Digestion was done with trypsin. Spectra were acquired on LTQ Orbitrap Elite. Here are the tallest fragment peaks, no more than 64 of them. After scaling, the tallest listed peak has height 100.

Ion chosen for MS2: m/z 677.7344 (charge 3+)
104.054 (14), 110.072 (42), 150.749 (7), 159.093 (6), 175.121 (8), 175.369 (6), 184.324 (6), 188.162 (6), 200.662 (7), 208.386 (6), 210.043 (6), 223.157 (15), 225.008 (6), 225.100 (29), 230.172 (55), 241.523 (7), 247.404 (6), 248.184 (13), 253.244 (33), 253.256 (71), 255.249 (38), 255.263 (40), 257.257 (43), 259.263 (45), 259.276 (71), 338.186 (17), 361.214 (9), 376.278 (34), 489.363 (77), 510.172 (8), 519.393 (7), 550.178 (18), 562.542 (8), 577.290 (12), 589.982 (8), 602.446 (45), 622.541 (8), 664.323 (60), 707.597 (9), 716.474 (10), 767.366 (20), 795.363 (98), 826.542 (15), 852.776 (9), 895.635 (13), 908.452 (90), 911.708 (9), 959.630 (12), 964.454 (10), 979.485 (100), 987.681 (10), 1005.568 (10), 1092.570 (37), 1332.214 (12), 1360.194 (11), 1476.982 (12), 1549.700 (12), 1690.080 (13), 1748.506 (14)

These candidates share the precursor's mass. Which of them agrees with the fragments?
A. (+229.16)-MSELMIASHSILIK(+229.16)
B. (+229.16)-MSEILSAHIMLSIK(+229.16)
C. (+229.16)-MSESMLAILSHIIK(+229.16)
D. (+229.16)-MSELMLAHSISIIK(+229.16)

Option C. The b and y ion matches total 6 for A, 4 for B, 11 for C and 5 for D.

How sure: confident, 99%
Identified fragments: 104.054 is imm(M); 110.072 is imm(H); 225.100 is internal SH; 230.172 is tag ion; 338.186 is internal LSH; 361.214 is b1; 376.278 is y1; 489.363 is y2; 577.290 is b3; 602.446 is y3; 664.323 is b4; 767.366 is a5; 795.363 is b5; 826.542 is y5; 908.452 is b6; 979.485 is b7; 1092.570 is b8